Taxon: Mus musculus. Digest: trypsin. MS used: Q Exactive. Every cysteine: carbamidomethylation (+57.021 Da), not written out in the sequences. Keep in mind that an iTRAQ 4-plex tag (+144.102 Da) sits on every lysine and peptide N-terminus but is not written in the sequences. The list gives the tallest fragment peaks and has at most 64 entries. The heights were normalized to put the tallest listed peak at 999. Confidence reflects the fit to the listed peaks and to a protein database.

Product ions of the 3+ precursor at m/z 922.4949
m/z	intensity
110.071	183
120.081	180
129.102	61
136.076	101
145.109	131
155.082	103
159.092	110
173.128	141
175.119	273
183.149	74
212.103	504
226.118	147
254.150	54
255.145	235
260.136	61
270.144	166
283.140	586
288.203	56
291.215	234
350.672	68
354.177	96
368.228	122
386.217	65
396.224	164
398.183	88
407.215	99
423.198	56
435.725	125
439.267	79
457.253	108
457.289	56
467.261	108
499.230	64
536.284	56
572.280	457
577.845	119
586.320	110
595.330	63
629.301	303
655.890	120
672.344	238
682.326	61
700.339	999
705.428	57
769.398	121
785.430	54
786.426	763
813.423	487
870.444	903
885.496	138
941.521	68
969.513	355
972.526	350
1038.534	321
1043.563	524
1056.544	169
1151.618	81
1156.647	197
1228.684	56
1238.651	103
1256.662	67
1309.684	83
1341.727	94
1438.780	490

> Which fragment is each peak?
mz,ion
175.119,y1 +R
288.203,y2 +L
786.426,y6
885.496,y7 +V
972.526,y8 +S
1043.563,y9 +A
1156.647,y10 +I
1341.727,y13 +GGA
1438.780,y14 +P
386.217,b3 +GPS
457.253,b4 +A
572.280,b5 +D
629.301,b6 +G
700.339,b7 +A
813.423,b8 +L
870.444,b9 +G
969.513,b10 +V
1056.544,b11 +S
1256.662,b13 +IS
672.344,y5-NH3
769.398,y6-NH3
682.326,b7-H2O
1038.534,b11-H2O
1151.618,b12-H2O
1238.651,b13-H2O
1309.684,b14-H2O
785.430,a8
941.521,a10
155.082,PG internal
212.103,PN internal
226.118,APG internal
283.140,APGG internal
396.224,PGGAI internal
398.183,PNW internal
467.261,PGGAIA internal
499.230,PNWT internal
159.092,Imm-W
145.109,tag ion

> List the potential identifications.
GPSADGALGVSISAPGGAIASVPNWTLR
P(correct): 0.99

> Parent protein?
Tripeptidyl-peptidase 2 (Tpp2, Q64514), residues 413 to 440.

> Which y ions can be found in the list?
y1, y2, y6, y7, y8, y9, y10, y13 and y14.

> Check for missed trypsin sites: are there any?
No site was missed.